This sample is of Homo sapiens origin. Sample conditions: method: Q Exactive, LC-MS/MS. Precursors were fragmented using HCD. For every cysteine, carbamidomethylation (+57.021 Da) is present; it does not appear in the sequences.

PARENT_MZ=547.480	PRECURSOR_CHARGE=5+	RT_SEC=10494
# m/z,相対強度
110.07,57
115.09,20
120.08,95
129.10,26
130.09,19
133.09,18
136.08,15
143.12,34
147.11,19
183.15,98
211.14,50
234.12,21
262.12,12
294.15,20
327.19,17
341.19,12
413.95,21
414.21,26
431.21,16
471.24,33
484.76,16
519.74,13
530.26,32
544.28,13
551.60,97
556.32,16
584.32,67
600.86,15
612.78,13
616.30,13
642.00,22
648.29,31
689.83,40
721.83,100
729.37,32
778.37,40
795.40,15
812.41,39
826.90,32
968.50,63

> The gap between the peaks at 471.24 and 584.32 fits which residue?
They sit 113.08 apart, and that matches leucine or isoleucine (L/I) (residue mass 113.08).

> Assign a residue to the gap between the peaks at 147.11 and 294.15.
Spacing 147.04 -> methionine (M) with oxidation, residue mass 147.04.

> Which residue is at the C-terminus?
Lysine, i.e. K.

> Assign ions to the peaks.
721.83 is y12^2+, 183.15 is internal-IP-CO, 551.60 is y14^3+, 120.08 is immonium F, 584.32 is b5, 968.50 is b9, 110.07 is immonium H, 211.14 is internal-IP, 689.83 is y12-CH4SO^2+, 778.37 is y13^2+, 812.41 is b7, 471.24 is b4, 826.90 is y14^2+, 729.37 is y6, 648.29 is y11^2+, 129.10 is y1-H2O, 414.21 is b3, 294.15 is y2, 130.09 is y1-NH3, 147.11 is y1, 431.21 is y3, 484.76 is b9^2+, 556.32 is a5, 136.08 is immonium Y, 616.30 is y11-CH4SO^2+, 612.78 is y10^2+, 544.28 is internal-PLFAD, 341.19 is b6^2+

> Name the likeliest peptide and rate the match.
* IYHGIPMVGIPLFADQHDNIAHM[Oxidation]K (very strong)

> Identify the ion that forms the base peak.
Assignment for m/z 721.83: y12^2+, i.e. the last 12 residues (FADQHDNIAHMK), charge 2+.

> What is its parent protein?
UDP-glucuronosyltransferase 2B15 (UGT2B15, P54855), residues 385 to 408; it is shared, with other genes numbering 1.

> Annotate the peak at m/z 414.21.
The ion at m/z 414.21 is b3, corresponding to the first 3 residues (IYH), charge 1+.

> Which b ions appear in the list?
b3, b4, b5, b6, b7 and b9.